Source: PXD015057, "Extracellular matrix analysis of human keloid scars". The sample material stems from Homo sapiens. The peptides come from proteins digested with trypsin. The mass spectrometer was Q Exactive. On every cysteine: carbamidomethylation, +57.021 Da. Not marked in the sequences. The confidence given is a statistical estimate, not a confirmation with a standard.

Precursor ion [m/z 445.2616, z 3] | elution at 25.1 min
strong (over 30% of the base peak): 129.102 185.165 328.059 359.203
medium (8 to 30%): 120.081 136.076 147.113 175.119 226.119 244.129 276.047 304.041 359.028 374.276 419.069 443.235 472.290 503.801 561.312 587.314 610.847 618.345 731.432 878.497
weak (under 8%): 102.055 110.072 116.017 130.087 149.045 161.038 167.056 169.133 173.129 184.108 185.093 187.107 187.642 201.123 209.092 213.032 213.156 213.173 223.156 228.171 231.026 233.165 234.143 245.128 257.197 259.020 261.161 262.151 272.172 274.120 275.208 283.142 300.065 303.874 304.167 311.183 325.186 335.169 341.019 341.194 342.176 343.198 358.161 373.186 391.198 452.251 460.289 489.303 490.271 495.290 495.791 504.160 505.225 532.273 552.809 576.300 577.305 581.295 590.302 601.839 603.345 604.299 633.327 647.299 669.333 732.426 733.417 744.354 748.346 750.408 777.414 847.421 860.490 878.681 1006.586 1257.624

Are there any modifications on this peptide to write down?
No.

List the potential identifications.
{"LVDKFLEDVKK": 0.99}

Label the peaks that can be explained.
129.102 is y1-18 | 185.165 is a2 | 120.081 is immonium F | 878.497 is y7 | 147.113 is y1 | 731.432 is y6 | 561.312 is y9^2 | 618.345 is y5 | 610.847 is y10^2 | 374.276 is y3 | 503.801 is y8^2 | 275.208 is y2 | 130.087 is y1-17 | 489.303 is y4 | 213.156 is b2 | 391.198 is internal-DKF | 603.345 is b5 | 860.490 is y7-18 | 505.225 is internal-FLED | 343.198 is internal-VDK | 601.839 is y10-18^2 | 102.055 is immonium E | 257.197 is y2-18 | 358.161 is internal-LED | 1006.586 is y8 | 187.642 is y3^2 | 495.290 is y8-17^2

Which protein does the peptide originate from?
Alpha-1-antitrypsin (SERPINA1, P01009), residues 150 to 160.

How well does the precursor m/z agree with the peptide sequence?
The error is -1.7 ppm relative to the theoretical m/z of 445.2624.

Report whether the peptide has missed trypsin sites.
2 left uncut: after K4 and K10.